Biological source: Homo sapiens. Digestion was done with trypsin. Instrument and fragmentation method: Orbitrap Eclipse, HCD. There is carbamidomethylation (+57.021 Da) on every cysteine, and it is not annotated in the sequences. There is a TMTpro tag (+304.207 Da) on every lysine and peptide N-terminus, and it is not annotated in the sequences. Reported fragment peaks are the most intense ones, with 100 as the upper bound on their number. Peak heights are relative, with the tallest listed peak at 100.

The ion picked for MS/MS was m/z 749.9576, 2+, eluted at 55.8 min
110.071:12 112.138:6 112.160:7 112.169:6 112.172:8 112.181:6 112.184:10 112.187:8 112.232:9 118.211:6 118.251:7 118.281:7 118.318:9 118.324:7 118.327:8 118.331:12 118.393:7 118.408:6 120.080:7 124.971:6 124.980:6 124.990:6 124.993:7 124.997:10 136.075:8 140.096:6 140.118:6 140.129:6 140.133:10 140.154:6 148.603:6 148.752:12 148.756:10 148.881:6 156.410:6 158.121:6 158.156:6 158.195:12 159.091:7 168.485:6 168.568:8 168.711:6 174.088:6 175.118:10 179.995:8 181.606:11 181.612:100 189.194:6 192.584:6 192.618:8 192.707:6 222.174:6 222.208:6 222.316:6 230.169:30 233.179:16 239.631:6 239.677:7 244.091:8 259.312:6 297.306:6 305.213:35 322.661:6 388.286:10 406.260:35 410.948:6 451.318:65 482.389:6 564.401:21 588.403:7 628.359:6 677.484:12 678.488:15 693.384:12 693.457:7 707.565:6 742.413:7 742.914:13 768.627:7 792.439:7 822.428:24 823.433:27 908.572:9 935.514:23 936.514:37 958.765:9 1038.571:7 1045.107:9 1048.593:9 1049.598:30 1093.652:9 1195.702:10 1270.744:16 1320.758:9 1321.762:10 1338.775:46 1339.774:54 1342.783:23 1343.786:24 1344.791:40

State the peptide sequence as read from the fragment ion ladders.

The neutral mass is 1497.901 Da for the 2+ precursor at m/z 749.9576.

y series, read from the C-terminus, starting from water plus a proton (19.018):
y1 451.318: +432.300 = K(+304.21)
y2 564.401: +113.083 = L/I
y3 677.484: +113.083 = L/I
y(n) 1093.652: +416.168 = a gap, not read here
MH+ exceeds the last y ion by 405.26, corresponding to T with the terminal +304.21

b series | from N-terminus | start H+ (1.007):
b1 406.260: +405.253 = T with the terminal +304.21
b3 693.384: +287.124 = a mass that would fit M + R, or T + W
b4 822.428: +129.044 = E
b5 935.514: +113.086 = L/I
b6 1048.593: +113.079 = L/I
Taking water and the last b ion from MH+ leaves 432.30 = K(+304.21)

That gives T<287.124>ELLK; these steps do not settle the rest. Mass does not tell L from I, so L stands for either.

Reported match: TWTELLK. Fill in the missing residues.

287.124 Da is WT, whose residues add up to 287.127.
Peptide mass: 1497.905 Da (calculated).

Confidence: 90%
Explained peaks:
| m/z | ion |
|---|---|
| 451.318 | y1 +K |
| 564.401 | y2 +L |
| 677.484 | y3 +L |
| 1093.652 | y6 +WTE |
| 406.260 | b1 +T |
| 693.384 | b3 +WT |
| 822.428 | b4 +E |
| 935.514 | b5 +L |
| 1048.593 | b6 +L |
| 159.091 | imm(W) |
| 305.213 | tag ion |